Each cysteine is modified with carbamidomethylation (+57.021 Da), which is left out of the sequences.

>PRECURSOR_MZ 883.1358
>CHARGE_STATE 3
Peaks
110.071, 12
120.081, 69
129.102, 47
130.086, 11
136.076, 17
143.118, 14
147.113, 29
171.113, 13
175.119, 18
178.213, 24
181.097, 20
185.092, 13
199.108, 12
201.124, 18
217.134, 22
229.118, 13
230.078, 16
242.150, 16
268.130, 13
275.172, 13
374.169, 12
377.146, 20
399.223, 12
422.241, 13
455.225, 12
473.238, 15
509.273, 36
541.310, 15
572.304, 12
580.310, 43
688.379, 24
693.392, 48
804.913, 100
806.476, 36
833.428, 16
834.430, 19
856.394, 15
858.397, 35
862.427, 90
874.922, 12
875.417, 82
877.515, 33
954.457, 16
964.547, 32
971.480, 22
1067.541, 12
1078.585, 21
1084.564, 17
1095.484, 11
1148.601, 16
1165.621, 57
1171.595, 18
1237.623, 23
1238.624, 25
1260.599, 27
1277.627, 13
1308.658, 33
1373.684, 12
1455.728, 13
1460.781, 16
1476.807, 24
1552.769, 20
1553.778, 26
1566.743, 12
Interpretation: [+42.0106]-DKSVVGN[+0.9840]DLLSPTLSNSAILASFGAK - 99%
Chemical formula: C116H191N29O41 | Calculated monoisotopic mass: 2646.3752 Da | Error: +3.9 ppm | Share of listed intensity explained: 46% | Backbone bonds with an ion: 12 of 25 | Measured neutral mass: 2646.386 Da
Peak assignments: [(147.113, "y1"), (275.172, "y3"), (422.241, "y4"), (509.273, "y5"), (580.310, "y6"), (693.392, "y7"), (806.476, "y8"), (877.515, "y9"), (964.547, "y10"), (1078.585, "y11"), (1165.621, "y12"), (1476.807, "y15"), (1171.595, "b11"), (129.102, "y1-H2O"), (130.086, "y1-NH3"), (201.124, "y2-NH3"), (1148.601, "y12-NH3"), (268.130, "b2-H2O"), (1552.769, "b15-NH3"), (833.428, "b16-H2O^2+"), (171.113, "int. PT-CO"), (181.097, "int. PT-H2O"), (185.092, "int. SP"), (199.108, "int. PT"), (229.118, "int. DL"), (399.223, "int. LSPT"), (120.081, "Imm-F"), (1553.778, "b15-NH3 13C")]

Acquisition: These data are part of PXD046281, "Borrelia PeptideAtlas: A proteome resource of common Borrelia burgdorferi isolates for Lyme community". Sample from Borreliella burgdorferi. Recorded for this sample: run type: fraction series; strain: B31-5A4; extract: total proteome, high pH reversed-phase fractionation; fraction: fraction 10.